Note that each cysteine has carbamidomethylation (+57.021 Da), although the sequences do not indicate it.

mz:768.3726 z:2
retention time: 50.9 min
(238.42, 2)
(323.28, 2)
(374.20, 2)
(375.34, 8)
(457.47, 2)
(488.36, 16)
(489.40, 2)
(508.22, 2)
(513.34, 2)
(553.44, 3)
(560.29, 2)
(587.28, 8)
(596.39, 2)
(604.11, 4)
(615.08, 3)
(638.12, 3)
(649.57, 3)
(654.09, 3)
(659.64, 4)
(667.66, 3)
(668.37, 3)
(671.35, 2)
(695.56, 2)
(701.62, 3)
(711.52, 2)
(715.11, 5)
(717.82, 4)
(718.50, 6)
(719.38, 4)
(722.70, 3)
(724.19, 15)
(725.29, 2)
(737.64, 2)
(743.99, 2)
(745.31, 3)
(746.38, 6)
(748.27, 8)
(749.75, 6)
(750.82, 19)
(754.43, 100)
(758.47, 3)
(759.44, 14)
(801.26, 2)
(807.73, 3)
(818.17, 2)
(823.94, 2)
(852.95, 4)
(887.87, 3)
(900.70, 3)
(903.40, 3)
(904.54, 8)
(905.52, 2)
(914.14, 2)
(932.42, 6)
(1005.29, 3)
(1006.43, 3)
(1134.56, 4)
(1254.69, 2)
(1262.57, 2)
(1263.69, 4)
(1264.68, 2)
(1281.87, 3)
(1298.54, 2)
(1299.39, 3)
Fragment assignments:
375.34	y3
488.36	y4
587.28	y5
718.50	y6
904.54	y7
1134.56	y9
1263.69	y10
711.52	y12++
1298.54	b11
513.34	b5-H2O
801.26	b7-NH3
932.42	b8-NH3
374.20	a4
759.44	precursor-H2O++
489.40	y4 13C
905.52	y7 13C
1264.68	y10 13C
Peptide: NSAEETWMVIHGR[Label:13C(6)]
Estimated probability: 99%
Theoretical neutral mass: 1534.7294 Da | Precursor error: +0.8 ppm | Matched intensity: 25% | Bonds covered: 9 of 12 | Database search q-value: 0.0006 | Organism: Mus musculus | Measured neutral mass: 1534.731 Da

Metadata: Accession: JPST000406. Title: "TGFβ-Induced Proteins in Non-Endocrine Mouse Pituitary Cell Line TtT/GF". The sample was prepared from Mus musculus. The sample: strain: TtT/GF; material: cultured cells; silac mix: vehicle (light) and TGFβ (heavy); fraction: fraction 9. Proteins were proteolysed with trypsin. MS instrument: LTQ Orbitrap. Fragments were measured at unit resolution, so match them within 0.5 m/z.